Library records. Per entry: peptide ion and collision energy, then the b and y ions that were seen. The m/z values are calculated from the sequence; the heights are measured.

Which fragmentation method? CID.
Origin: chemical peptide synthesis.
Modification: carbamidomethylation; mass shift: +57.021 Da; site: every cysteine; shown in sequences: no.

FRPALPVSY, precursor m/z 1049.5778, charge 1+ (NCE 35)
304.177 11 b2
368.182 1 y3
401.230 5 b3
465.234 62 y4
472.267 19 b4
578.318 23 y5
585.351 38 b5
682.404 3 b6
746.408 45 y7
781.472 19 b7
868.504 100 b8
902.509 9 y8

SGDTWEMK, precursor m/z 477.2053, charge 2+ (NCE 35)
145.061 16 b2
147.113 13 y1
260.088 42 b3
278.153 50 y2
347.665 3 y5(2+)
361.135 47 b4
405.179 5 y6(2+)
407.196 28 y3
433.689 6 y7(2+)
547.215 14 b5
593.275 76 y4
676.257 47 b6
694.323 87 y5
807.298 32 b7
809.350 100 y6
866.371 21 y7

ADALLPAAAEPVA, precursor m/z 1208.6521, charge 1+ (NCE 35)
484.277 1 b5
652.366 3 b7
723.404 11 b8
725.383 32 y8
794.441 14 b9
838.467 6 y9
923.483 100 b10
951.551 2 y10
1020.536 1 b11
1119.604 18 b12

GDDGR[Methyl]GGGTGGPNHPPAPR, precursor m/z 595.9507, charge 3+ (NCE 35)
269.161 17 y5(2+)
272.172 3 y2
286.625 3 b6(2+)
337.690 4 y6(2+)
343.209 1 y3
345.104 3 b4
440.262 19 y4
443.238 5 y8(2+)
471.749 6 y9(2+)
499.718 1 b12(2+)
500.260 78 y10(2+)
515.221 1 b5
537.314 100 y5
550.783 3 y11(2+)
556.739 1 b13(2+)
572.242 3 b6
579.294 4 y12(2+)
607.805 4 y13(2+)
625.269 48 b14(2+)
629.264 3 b7
636.316 6 y14(2+)
673.795 5 b15(2+)
674.373 9 y6
749.885 3 y16(2+)
757.840 10 b17(2+)
787.333 3 b9
788.416 3 y7
806.367 6 b18(2+)
807.398 3 y17(2+)
844.354 4 b10
901.376 8 b11
1112.472 10 b13
1249.530 9 b14